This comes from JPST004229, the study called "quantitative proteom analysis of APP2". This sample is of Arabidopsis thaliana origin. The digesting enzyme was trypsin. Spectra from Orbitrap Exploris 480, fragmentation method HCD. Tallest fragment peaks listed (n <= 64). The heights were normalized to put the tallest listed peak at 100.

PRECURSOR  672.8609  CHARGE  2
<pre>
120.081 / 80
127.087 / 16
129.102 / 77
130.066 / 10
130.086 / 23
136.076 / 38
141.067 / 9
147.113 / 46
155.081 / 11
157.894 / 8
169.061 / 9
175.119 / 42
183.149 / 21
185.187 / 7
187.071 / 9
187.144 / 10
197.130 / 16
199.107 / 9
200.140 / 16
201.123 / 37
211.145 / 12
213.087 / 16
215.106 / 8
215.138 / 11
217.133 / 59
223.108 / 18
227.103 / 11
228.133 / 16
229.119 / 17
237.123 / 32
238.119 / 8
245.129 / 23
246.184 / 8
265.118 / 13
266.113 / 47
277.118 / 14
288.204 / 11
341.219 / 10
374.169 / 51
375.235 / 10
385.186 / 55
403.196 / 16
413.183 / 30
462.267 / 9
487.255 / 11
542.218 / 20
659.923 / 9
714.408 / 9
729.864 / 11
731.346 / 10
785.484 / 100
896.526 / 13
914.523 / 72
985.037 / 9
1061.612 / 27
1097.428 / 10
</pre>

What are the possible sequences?
EGPFELPLSSIR, 0.99

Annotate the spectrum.
120.08 = imm F | 169.06 = b2-H2O | 175.12 = y1 | 187.07 = b2 | 266.11 = b3-H2O | 288.20 = y2 | 374.17 = PFE internal | 375.24 = y3 | 413.18 = b4-H2O | 462.27 = y4 | 487.26 = PFEL internal | 542.22 = b5-H2O | 785.48 = y7 | 896.53 = y8-H2O | 914.52 = y8 | 1061.61 = y9

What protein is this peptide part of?
NAD(P)-binding Rossmann-fold superfamily protein (At4g18810, F4JRN8), residues 421 to 432; it is shared, with other genes numbering 2.

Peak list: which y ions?
y1, y2, y3, y4, y7, y8 and y9.

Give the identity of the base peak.
The peak at m/z 785.484 comes from y7, that is, the last 7 residues (LPLSSIR), charge 1+.